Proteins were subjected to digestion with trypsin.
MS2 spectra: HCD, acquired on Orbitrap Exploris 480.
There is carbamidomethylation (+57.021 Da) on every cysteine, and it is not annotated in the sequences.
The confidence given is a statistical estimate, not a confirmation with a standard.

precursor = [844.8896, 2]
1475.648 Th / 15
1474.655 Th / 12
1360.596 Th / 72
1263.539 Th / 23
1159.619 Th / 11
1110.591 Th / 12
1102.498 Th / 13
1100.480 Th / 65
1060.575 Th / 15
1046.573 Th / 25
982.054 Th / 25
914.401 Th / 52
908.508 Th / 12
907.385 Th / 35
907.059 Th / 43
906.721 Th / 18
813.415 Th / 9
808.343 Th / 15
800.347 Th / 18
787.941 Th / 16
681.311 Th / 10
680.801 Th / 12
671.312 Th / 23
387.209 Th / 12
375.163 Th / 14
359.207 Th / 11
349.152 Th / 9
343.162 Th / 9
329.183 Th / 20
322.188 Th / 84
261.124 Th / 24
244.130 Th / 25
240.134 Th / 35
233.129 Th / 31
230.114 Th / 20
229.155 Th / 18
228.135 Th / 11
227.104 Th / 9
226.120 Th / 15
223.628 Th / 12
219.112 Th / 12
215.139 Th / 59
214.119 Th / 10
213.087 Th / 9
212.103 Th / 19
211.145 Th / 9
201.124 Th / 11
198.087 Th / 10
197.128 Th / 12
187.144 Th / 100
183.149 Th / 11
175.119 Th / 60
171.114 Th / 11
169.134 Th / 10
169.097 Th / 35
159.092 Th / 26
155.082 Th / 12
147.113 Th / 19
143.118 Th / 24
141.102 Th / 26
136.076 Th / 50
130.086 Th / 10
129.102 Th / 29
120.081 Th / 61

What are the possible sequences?
TLNPYWNESFDFR
Match probability: 0.99
Could also be: none

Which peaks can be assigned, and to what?
120.081,F immonium
136.076,Y immonium
159.092,W immonium
175.119,y1
187.144,a2
197.128,b2-H2O
212.103,internal-NP
215.139,b2
228.135,internal-LN
233.129,internal-PY-CO
261.124,internal-PY
322.188,y2
329.183,b3
375.163,internal-NPY
671.312,y5
680.801,y10 2+
914.401,y7
1100.480,y8
1263.539,y9
1360.596,y10

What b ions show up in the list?
b2 and b3.

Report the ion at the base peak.
That peak, m/z 187.144, is a2: the first 2 residues (TL), charge 1+, minus CO.